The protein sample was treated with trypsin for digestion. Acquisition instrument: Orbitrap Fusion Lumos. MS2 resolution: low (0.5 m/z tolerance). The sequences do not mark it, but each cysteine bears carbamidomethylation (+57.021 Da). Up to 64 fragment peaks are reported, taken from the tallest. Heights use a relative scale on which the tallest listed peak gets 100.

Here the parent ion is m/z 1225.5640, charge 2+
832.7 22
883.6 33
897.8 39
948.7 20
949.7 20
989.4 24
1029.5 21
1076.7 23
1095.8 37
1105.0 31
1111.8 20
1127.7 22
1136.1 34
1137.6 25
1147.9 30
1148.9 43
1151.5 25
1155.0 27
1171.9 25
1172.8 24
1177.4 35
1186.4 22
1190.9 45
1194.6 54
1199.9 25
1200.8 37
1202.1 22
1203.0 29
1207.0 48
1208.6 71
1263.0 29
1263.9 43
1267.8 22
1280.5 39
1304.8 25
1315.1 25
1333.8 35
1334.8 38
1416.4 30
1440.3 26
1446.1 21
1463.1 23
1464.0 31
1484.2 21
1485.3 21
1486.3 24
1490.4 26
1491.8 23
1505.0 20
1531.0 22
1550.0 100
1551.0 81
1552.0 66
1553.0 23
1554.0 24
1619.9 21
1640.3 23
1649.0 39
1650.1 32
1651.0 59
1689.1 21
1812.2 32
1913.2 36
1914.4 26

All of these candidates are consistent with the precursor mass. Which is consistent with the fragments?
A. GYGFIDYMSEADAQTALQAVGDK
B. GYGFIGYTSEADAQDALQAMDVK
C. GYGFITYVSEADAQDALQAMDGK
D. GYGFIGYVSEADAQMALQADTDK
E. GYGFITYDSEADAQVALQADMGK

GYGFITYVSEADAQDALQAMDGK, choice C. The matched b and y ions number 3 for A, 3 for B, 11 for C, 1 for D and 4 for E.

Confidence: secure, 99%
Peak identities: y15+ = 1550.0, y15+ isotope = 1551.0, y16+ = 1649.0, y18+ = 1913.2, y13+ = 1333.8, b8-H2O+ = 883.6, y16+ isotope = 1650.1, y17+ = 1812.2, y11+ = 1147.9, y12+ = 1263.0, y18+ isotope = 1914.4, y10+ = 1076.7, y14+ = 1463.1, b16+ = 1689.1, y9+ = 948.7